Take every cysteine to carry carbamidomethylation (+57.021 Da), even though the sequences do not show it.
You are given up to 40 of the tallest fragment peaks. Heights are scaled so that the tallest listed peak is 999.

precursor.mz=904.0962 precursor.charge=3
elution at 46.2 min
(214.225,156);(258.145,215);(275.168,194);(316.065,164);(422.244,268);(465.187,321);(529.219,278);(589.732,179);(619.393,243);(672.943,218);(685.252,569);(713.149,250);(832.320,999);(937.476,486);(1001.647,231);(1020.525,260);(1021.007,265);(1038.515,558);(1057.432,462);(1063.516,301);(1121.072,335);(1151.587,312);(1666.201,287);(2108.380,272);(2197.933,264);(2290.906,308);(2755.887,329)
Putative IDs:
1. GSNHSSDFPQLSSTNLTSNSNLFQK 90%
Molecular formula: C114H176N34O43
Calculated mass: 2709.2631 Da
Mass error: +1.4 ppm
Share of listed intensity explained: 56%
Cleavages seen: 9 of 24
From protein: Meiosis-specific coiled-coil domain-containing protein MEIOC (Meioc, A2AG06)
Position in protein: 516-540
Protein's organism: Mus musculus
Observed mass: 2709.267 Da
Order taken from the database: G1-D7, L11-N15, S18-L22, Q24-K25
Assignments: 832.32 is b8, 685.25 is b7, 1038.52 is y9, 937.48 is y8, 1057.43 is b10, 465.19 is b9(2+), 1151.59 is y10, 529.22 is b10(2+), 422.24 is y3, 1020.53 is y9-18, 258.15 is y2-17, 275.17 is y2

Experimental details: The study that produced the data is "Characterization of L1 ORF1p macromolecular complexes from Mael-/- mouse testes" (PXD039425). The analysed material came from Mus musculus. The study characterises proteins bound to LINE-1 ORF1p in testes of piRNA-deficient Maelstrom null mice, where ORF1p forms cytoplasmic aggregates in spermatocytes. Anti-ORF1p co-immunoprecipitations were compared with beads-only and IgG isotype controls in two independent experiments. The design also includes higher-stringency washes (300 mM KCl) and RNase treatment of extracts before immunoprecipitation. The sample: strain: C57BL/6; material: testis extract; genotype: Mael knockout; time: 3 months of age; treatment: anti-ORF1p immunoprecipitation; rnase treatment: none. Digestion enzyme: trypsin. Peptides were fragmented with HCD and the spectra were recorded on Q Exactive.